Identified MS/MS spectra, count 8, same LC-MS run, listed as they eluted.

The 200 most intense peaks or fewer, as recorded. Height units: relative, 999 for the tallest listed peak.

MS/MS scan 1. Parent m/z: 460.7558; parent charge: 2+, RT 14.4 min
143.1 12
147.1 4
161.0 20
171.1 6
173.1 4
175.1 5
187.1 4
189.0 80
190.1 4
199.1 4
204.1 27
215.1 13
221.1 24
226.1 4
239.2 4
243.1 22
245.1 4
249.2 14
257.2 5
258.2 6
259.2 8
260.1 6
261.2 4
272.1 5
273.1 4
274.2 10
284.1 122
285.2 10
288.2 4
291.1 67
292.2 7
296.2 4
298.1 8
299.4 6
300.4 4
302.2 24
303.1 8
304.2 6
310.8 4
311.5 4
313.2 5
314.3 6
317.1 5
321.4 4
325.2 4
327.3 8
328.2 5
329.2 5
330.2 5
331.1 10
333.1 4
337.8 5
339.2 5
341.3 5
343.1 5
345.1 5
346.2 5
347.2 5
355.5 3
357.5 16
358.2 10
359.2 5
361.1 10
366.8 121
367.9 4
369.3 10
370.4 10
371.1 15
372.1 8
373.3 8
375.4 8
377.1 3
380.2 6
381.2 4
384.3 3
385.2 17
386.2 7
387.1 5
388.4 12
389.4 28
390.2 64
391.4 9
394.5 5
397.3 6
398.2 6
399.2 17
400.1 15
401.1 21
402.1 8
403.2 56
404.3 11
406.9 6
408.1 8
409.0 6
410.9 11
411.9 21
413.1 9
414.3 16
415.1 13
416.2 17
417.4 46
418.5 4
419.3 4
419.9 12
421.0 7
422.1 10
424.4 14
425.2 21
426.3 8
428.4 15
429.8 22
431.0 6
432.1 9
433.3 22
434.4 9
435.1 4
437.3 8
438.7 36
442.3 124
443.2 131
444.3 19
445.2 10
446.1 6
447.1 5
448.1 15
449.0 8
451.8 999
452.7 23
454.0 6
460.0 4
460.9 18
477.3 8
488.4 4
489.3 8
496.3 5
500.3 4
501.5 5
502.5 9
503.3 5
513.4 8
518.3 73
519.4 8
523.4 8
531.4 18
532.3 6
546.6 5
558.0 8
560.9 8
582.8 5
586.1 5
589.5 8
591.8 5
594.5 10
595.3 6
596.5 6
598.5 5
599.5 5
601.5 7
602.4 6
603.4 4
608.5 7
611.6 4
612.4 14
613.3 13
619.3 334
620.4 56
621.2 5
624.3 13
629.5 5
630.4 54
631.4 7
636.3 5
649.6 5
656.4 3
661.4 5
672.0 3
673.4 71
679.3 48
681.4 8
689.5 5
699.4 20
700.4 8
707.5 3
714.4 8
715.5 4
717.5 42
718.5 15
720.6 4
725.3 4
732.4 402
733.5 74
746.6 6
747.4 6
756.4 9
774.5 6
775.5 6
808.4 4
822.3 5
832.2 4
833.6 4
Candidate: STITQVSGK (prob. 0.99)
Calculated mass: 919.4975 Da; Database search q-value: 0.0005; Observed mass: 919.497 Da
Fragment assignments:
- 204.1: y2
- 291.1: y3
- 390.2: y4
- 518.3: y5
- 619.3: y6
- 732.4: y7
- 366.8: y7++
- 417.4: y8++
- 189.0: b2
- 302.2: b3
- 403.2: b4
- 630.4: b6
- 717.5: b7
- 284.1: b3-H2O
- 699.4: b7-H2O
- 451.8: parent-H2O++
- 391.4: y4 M+1
- 404.3: b4 M+1
- 519.4: y5 M+1
- 620.4: y6 M+1
- 631.4: b6 M+1
- 700.4: b7-H2O M+1
- 718.5: b7 M+1
- 733.5: y7 M+1

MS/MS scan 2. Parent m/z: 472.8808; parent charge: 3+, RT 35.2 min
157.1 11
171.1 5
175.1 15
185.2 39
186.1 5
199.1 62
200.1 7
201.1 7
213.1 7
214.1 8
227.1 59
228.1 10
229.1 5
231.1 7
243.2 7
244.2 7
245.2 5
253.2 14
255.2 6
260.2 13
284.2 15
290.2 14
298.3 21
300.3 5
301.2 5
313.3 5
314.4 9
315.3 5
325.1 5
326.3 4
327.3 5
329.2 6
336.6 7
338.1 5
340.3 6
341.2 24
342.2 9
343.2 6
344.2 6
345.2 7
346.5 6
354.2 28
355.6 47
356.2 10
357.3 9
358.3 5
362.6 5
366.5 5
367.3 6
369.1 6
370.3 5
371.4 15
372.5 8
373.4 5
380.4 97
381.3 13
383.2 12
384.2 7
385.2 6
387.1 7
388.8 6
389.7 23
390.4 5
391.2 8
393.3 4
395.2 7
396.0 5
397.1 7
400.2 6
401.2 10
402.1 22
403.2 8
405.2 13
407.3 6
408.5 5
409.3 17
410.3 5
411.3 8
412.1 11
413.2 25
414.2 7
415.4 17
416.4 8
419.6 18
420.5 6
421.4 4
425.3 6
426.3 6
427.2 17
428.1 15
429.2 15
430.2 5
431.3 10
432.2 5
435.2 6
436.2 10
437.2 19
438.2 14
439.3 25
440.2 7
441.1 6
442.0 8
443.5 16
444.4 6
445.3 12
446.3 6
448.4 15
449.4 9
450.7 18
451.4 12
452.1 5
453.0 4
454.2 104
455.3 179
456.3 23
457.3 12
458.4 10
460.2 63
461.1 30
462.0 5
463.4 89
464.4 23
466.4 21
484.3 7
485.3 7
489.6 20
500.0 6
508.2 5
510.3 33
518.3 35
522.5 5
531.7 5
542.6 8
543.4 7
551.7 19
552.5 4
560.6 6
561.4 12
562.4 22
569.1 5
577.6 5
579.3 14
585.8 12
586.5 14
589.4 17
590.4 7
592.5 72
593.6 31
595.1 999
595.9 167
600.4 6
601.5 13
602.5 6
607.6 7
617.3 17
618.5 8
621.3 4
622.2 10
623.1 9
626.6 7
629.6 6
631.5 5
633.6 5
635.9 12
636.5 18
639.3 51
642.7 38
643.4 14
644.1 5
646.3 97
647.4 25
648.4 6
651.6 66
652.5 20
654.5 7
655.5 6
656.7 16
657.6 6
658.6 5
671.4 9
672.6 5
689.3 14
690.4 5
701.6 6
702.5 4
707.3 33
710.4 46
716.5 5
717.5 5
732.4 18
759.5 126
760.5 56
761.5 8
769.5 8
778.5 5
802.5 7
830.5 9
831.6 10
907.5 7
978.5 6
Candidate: SQSFEGAAEAYEK (prob. 0.90)
Calculated mass: 1415.6205 Da; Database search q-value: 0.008; Observed mass: 1415.621 Da
Fragment assignments:
- 439.3: y3
- 510.3: y4
- 639.3: y5
- 710.4: y6
- 707.3: b7
- 354.2: b7++
- 389.7: b8++
- 454.2: b9++
- 199.1: b2-NH3
- 440.2: y3 M+1

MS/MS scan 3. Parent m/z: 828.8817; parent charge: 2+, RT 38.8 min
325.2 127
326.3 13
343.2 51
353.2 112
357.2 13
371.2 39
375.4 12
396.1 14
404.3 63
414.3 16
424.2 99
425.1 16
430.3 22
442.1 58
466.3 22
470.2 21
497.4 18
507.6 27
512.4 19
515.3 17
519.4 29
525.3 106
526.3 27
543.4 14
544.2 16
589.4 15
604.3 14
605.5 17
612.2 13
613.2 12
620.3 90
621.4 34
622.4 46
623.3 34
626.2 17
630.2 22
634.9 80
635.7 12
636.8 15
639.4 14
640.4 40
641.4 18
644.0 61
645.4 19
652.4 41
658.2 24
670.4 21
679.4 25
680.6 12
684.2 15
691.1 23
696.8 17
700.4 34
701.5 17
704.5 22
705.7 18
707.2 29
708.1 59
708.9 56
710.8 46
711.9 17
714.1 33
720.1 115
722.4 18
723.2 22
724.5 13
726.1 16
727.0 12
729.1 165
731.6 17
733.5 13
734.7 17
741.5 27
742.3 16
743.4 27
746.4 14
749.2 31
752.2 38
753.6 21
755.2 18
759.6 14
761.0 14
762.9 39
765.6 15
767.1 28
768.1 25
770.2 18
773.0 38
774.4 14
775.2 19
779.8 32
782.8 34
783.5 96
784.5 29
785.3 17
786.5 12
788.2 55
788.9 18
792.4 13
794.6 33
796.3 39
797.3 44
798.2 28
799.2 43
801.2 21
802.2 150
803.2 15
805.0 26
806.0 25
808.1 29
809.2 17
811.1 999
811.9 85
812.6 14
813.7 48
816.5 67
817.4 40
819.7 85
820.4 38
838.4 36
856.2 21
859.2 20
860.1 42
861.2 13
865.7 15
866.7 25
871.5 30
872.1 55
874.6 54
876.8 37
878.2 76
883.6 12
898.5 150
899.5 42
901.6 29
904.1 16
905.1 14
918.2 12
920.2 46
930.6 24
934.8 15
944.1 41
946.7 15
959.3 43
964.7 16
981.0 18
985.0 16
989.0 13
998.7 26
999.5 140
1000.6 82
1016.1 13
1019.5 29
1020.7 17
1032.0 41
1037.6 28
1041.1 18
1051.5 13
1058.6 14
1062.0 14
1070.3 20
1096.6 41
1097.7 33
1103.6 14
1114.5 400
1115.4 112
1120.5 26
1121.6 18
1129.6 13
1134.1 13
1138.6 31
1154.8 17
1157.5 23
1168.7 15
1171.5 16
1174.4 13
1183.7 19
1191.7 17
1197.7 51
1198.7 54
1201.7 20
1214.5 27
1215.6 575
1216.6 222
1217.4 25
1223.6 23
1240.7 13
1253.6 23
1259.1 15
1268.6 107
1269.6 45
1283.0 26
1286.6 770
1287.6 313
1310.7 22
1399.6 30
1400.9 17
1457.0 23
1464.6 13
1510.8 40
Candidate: EAGIATDTDYTDGSLK (prob. 0.99)
Calculated mass: 1655.7526 Da; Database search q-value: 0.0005; Observed mass: 1655.749 Da
Fragment assignments:
- 404.3: y4
- 519.4: y5
- 620.3: y6
- 783.5: y7
- 898.5: y8
- 999.5: y9
- 1114.5: y10
- 1215.6: y11
- 1286.6: y12
- 1399.6: y13
- 729.1: y14++
- 371.2: b4
- 658.2: b7
- 1037.6: b10
- 1138.6: b11
- 1253.6: b12
- 1310.7: b13
- 1268.6: y12-H2O
- 720.1: y14-H2O++
- 353.2: b4-H2O
- 424.2: b5-H2O
- 525.3: b6-H2O
- 640.4: b7-H2O
- 1019.5: b10-H2O
- 1120.5: b11-H2O
- 343.2: a4
- 819.7: parent-H2O++
- 425.1: b5-H2O M+1
- 526.3: b6-H2O M+1
- 621.4: y6 M+1
- 641.4: b7-H2O M+1
- 784.5: y7 M+1
- 899.5: y8 M+1
- 1000.6: y9 M+1
- 1115.4: y10 M+1
- 1121.6: b11-H2O M+1
- 1216.6: y11 M+1
- 1287.6: y12 M+1

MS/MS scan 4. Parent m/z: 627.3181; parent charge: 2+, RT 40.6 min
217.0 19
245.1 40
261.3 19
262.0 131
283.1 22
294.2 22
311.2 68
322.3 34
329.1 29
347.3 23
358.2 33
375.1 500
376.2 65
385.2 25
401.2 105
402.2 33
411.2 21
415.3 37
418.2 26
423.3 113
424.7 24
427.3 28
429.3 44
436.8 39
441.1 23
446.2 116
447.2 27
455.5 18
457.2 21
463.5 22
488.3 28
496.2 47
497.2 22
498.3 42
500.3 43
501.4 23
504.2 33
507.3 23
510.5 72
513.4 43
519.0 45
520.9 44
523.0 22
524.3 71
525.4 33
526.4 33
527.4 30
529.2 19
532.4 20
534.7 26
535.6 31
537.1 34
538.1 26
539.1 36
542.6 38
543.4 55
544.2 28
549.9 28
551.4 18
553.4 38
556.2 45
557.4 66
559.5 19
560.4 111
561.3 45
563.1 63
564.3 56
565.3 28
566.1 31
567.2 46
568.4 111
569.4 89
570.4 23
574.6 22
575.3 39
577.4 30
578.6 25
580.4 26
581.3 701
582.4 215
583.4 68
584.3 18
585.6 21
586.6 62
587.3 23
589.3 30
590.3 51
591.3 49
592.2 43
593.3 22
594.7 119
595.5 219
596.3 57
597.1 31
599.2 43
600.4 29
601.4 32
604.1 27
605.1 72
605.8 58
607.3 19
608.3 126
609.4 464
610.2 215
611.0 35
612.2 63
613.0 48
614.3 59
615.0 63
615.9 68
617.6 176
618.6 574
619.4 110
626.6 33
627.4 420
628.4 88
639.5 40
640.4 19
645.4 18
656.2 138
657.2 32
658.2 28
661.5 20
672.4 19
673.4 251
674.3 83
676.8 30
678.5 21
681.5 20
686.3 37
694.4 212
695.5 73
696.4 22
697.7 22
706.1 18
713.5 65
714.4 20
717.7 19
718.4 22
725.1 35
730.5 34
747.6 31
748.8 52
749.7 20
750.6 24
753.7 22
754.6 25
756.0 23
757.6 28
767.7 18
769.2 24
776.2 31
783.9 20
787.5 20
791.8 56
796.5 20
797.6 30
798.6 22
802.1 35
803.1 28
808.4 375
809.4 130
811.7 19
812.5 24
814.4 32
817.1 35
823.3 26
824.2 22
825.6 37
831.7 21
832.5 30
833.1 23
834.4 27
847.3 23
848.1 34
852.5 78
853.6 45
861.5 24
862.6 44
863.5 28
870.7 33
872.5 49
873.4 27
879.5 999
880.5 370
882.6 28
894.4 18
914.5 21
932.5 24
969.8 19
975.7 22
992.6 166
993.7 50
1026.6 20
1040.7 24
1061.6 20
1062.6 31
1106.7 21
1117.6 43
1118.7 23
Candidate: M[Oxidation]NIANIGTTFR (prob. 0.99)
Calculated mass: 1252.6234 Da; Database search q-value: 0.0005; Observed mass: 1252.622 Da
Fragment assignments:
- 322.3: y2
- 423.3: y3
- 524.3: y4
- 581.3: y5
- 694.4: y6
- 808.4: y7
- 879.5: y8
- 992.6: y9
- 262.0: b2
- 375.1: b3
- 446.2: b4
- 560.4: b5
- 673.4: b6
- 932.5: b9
- 245.1: b2-NH3
- 358.2: b3-NH3
- 656.2: b6-NH3
- 814.4: b8-NH3
- 914.5: b9-H2O
- 418.2: a4
- 618.6: parent-H2O++
- 376.2: b3 M+1
- 447.2: b4 M+1
- 525.4: y4 M+1
- 561.3: b5 M+1
- 582.4: y5 M+1
- 657.2: b6-NH3 M+1
- 674.3: b6 M+1
- 695.5: y6 M+1
- 809.4: y7 M+1
- 880.5: y8 M+1
- 993.7: y9 M+1

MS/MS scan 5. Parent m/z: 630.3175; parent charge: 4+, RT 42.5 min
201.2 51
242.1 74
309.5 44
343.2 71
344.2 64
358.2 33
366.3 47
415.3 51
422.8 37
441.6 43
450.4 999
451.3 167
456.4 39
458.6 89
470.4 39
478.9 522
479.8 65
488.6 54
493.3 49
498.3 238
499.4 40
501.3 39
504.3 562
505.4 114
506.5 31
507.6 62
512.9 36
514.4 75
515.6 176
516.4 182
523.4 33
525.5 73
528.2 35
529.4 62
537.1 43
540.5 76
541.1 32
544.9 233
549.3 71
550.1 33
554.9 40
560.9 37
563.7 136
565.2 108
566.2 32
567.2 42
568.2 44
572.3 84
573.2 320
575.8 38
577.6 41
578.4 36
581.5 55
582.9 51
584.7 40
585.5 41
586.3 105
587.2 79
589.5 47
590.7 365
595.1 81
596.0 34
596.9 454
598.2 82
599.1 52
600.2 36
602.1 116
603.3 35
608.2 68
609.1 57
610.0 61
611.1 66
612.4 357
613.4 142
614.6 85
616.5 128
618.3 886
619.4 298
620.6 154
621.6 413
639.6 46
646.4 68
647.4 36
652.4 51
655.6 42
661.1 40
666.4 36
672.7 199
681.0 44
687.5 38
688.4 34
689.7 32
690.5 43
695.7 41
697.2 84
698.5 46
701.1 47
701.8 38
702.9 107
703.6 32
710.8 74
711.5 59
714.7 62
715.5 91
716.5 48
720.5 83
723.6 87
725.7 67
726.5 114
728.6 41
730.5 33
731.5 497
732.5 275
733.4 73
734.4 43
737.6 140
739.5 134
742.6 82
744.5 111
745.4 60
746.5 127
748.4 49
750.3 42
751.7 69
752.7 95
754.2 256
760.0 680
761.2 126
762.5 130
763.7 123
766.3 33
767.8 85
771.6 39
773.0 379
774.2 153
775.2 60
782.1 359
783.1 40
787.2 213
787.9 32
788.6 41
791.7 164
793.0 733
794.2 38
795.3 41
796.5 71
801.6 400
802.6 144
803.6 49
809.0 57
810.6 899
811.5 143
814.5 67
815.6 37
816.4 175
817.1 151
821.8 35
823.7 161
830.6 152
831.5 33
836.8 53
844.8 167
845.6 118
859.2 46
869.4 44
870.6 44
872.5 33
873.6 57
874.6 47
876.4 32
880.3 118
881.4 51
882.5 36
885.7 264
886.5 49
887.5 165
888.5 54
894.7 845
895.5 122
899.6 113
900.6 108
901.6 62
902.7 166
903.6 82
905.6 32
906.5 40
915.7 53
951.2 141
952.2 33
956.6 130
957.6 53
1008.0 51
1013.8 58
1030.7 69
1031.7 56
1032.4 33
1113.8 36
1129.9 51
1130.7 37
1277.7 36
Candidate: AAVTGDTVGDPYKDTAGPAINPM[Oxidation]IK (prob. 0.99)
Calculated mass: 2517.2421 Da; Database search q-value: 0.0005; Observed mass: 2517.241 Da
Fragment assignments:
- 504.3: y4
- 618.3: y5
- 731.5: y6
- 899.6: y8
- 450.4: y8++
- 956.6: y9
- 478.9: y9++
- 767.8: y14++
- 544.9: y15+++
- 902.7: y17++
- 760.0: y22+++
- 793.0: y23+++
- 343.2: b4
- 616.5: b7
- 715.5: b8
- 887.5: b10
- 746.5: b15++
- 782.1: b16++
- 810.6: b17++
- 894.7: b19++
- 951.2: b20++
- 737.6: b15-H2O++
- 773.0: b16-H2O++
- 801.6: b17-H2O++
- 816.4: y15++ or y24+++
- 505.4: y4 M+1
- 619.4: y5 M+1
- 716.5: b8 M+1
- 732.5: y6 M+1
- 888.5: b10 M+1
- 957.6: y9 M+1

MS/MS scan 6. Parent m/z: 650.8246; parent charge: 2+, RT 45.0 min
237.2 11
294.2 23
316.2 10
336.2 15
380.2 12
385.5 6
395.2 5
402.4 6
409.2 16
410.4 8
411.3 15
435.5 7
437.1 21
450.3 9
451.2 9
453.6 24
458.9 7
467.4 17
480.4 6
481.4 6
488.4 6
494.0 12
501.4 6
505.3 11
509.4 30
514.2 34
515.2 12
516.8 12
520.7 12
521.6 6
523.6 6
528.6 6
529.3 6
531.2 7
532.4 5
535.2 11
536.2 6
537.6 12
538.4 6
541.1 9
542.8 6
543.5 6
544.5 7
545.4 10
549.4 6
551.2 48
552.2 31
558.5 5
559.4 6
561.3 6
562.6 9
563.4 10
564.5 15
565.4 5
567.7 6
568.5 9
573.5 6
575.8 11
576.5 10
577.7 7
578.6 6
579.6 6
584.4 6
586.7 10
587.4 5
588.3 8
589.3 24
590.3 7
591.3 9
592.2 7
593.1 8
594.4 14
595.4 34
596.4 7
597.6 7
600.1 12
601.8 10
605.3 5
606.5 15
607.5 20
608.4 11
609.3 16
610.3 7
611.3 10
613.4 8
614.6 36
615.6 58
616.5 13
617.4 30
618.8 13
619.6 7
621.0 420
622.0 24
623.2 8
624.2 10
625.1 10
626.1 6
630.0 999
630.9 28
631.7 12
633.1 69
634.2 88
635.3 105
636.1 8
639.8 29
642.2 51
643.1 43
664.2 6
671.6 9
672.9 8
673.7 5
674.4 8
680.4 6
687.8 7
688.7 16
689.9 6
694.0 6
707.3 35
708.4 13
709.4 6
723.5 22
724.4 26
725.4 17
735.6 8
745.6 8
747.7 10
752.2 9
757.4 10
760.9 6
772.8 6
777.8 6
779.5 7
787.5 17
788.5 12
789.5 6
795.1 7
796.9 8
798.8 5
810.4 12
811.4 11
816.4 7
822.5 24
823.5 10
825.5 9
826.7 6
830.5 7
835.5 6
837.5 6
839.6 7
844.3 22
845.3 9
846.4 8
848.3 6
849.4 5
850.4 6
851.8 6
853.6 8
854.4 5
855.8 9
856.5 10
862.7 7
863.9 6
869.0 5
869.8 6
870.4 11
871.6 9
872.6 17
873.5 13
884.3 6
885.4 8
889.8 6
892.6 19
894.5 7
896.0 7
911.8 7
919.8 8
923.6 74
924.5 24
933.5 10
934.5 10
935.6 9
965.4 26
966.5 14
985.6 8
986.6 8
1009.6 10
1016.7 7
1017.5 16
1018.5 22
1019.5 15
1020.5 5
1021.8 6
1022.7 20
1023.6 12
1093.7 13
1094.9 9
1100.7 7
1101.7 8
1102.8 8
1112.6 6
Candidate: SLDIDKDFGYK (prob. 0.90)
Calculated mass: 1299.6347 Da; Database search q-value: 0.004; Observed mass: 1299.635 Da
Fragment assignments:
- 514.2: y4
- 607.5: y10++
- 515.2: y4 M+1

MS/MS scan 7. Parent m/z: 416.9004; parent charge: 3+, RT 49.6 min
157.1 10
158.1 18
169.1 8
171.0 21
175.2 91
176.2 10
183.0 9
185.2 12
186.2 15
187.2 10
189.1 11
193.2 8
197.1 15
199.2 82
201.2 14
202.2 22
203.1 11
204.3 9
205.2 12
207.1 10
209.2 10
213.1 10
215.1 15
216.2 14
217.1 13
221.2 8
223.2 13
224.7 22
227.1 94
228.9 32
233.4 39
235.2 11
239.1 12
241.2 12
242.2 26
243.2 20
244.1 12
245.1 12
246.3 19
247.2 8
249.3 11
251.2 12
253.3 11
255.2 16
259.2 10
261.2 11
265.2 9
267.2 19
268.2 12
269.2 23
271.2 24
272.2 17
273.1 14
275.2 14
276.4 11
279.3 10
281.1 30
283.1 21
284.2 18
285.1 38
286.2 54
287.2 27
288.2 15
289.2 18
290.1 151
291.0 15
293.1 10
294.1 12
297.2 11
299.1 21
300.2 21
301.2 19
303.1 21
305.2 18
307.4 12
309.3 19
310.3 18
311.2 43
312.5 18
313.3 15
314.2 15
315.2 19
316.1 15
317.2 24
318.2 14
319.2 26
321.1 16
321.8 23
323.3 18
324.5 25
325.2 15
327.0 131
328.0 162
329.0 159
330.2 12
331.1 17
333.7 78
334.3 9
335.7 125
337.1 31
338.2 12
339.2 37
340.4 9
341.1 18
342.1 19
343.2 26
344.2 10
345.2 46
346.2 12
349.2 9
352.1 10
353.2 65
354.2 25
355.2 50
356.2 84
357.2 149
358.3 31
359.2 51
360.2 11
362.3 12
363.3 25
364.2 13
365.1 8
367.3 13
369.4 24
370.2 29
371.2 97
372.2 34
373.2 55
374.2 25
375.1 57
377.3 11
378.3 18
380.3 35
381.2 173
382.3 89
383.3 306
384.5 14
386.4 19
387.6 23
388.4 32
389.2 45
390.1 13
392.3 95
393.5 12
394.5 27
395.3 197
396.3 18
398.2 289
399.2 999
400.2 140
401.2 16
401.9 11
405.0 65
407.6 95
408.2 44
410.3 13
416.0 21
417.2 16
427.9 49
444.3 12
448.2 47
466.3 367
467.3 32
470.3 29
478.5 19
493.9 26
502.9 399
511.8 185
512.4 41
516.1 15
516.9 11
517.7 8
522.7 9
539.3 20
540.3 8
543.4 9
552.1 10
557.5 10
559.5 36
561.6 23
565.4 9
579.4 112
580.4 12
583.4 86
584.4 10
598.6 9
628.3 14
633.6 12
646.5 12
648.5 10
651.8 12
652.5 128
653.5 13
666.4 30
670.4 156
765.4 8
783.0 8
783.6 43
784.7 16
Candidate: LLGADLSLATM[Oxidation]K (prob. 0.99)
Calculated mass: 1247.6795 Da; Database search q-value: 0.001; Observed mass: 1247.679 Da
Fragment assignments:
- 395.3: y3
- 466.3: y4
- 579.4: y5
- 666.4: y6
- 511.8: y10++
- 227.1: b2
- 355.2: b4
- 470.3: b5
- 583.4: b6
- 670.4: b7
- 335.7: b7++
- 783.6: b8
- 392.3: b8++
- 381.2: y7-H2O++
- 502.9: y10-H2O++
- 383.3: b8-H2O++
- 199.2: a2
- 396.3: y3 M+1
- 467.3: y4 M+1
- 580.4: y5 M+1
- 584.4: b6 M+1
- 784.7: b8 M+1

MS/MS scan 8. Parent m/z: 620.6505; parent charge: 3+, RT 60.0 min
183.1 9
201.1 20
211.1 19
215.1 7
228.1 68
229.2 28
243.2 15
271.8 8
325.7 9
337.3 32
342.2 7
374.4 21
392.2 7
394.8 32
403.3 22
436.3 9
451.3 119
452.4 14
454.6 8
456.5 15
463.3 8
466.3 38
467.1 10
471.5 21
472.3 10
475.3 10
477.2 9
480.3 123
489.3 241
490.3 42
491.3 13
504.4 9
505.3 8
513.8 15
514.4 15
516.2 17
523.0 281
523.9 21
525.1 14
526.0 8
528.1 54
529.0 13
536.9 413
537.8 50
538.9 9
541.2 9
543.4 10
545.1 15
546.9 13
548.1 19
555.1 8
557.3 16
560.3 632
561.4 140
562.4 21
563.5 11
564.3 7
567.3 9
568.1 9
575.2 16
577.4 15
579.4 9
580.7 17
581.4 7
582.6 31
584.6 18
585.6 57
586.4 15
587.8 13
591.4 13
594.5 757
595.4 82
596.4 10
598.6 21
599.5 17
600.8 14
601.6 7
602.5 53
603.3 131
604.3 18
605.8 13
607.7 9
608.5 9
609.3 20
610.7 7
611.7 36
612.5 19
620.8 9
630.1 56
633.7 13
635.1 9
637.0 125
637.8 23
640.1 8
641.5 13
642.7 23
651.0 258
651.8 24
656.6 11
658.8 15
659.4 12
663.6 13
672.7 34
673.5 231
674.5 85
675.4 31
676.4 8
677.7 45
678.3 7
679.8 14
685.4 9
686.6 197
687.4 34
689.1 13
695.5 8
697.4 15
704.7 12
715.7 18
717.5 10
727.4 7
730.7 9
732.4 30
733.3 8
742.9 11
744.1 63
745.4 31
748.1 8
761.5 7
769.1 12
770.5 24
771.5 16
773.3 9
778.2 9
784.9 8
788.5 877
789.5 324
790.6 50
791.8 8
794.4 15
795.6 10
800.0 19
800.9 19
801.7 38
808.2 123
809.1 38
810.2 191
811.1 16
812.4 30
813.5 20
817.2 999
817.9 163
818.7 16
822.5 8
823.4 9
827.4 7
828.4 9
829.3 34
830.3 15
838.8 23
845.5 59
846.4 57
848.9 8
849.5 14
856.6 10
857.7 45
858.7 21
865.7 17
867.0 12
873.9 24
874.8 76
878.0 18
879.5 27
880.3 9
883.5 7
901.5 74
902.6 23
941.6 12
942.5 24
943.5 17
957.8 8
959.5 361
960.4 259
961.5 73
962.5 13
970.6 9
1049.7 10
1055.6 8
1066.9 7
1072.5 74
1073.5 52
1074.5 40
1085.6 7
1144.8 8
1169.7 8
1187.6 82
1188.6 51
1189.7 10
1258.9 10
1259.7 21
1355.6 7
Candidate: INPKEDDFIDIADNLK (prob. 0.99)
Calculated mass: 1858.9313 Da; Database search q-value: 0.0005; Observed mass: 1858.930 Da
Fragment assignments:
- 374.4: y3
- 489.3: y4
- 560.3: y5
- 673.5: y6
- 788.5: y7
- 394.8: y7++
- 901.5: y8
- 451.3: y8++
- 817.2: y14++
- 873.9: y15++
- 228.1: b2
- 812.4: b7
- 959.5: b8
- 480.3: b8++
- 1072.5: b9
- 536.9: b9++
- 1187.6: b10
- 594.5: b10++
- 651.0: b11++
- 686.6: b12++
- 744.1: b13++
- 770.5: y7-H2O
- 808.2: y14-H2O++
- 490.3: y4 M+1
- 561.4: y5 M+1
- 674.5: y6 M+1
- 789.5: y7 M+1
- 902.6: y8 M+1
- 960.4: b8 M+1
- 1073.5: b9 M+1
- 1188.6: b10 M+1

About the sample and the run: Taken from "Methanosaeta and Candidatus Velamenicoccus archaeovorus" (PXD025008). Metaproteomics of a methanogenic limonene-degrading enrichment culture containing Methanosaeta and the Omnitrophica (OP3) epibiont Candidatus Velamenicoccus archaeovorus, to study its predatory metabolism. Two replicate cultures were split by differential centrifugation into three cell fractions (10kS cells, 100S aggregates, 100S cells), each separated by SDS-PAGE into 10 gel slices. Recorded for this sample: run type: fraction series; organism: Methanosaeta and Candidatus Velamenicoccus archaeovorus (enrichment culture); material: cells; medium: methanogenic medium with limonene as carbon source; fraction: gel slice 02. Protein digestion was performed with trypsin. Acquisition details: instrument LTQ Orbitrap Velos, fragmentation CID. Expect fragment mass errors of up to 0.5 m/z.